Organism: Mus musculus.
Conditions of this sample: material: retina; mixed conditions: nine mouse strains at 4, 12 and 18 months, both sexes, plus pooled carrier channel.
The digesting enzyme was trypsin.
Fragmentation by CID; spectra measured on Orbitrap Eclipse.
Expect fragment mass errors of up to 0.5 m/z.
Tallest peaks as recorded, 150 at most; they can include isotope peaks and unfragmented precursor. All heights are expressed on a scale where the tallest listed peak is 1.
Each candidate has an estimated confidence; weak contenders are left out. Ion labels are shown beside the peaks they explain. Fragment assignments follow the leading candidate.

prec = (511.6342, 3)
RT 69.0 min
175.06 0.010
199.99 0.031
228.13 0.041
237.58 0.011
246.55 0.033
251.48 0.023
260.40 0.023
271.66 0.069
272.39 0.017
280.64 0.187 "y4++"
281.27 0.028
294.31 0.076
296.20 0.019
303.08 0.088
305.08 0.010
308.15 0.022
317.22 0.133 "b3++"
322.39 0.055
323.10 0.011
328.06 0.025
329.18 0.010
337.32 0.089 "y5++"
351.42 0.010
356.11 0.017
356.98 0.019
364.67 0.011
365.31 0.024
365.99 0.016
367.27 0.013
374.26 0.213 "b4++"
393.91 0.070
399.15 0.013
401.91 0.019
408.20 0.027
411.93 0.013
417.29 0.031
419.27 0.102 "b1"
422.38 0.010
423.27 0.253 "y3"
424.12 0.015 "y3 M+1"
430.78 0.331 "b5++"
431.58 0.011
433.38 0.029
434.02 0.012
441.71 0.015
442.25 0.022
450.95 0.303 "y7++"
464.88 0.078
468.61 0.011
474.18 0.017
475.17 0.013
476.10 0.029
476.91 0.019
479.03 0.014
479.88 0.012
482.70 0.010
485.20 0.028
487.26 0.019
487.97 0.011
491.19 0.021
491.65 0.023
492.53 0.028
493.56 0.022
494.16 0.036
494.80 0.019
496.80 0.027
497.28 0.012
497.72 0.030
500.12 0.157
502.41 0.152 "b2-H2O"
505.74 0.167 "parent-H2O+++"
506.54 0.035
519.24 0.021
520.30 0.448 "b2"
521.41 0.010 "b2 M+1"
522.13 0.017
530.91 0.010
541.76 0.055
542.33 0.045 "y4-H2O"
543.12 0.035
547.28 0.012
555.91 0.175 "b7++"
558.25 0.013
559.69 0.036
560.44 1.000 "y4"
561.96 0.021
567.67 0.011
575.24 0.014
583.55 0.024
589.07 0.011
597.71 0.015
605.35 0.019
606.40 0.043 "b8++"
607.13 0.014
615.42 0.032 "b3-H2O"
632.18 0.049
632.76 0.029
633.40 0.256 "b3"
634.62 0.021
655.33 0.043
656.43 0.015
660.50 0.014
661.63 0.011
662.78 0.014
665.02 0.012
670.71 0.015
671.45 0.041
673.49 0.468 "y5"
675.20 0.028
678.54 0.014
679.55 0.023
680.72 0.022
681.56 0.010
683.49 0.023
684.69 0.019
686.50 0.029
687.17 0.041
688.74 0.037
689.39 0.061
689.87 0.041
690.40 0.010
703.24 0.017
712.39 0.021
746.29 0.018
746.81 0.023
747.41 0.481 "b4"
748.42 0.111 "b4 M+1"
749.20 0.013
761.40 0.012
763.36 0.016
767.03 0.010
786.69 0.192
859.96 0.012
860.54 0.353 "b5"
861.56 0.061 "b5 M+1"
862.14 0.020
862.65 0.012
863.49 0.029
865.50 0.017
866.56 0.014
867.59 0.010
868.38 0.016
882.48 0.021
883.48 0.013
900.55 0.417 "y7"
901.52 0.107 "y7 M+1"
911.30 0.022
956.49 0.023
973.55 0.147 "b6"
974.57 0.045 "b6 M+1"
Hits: {"(tmtpro)-NTINLIHTFR": "99%"}
Modified residues: a TMTpro tag on the N-terminus
Elemental formula: C63[13C]7H114N18[15N]2O18
Precursor error: +0.8 ppm
Intensity explained: 66%
Bonds covered: 8 of 9
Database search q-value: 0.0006
Protein: Actin-related protein 2/3 complex subunit 2 (Arpc2, Q9CVB6)
Residues: 239-248
Residues whose order the peaks leave open: F9-R10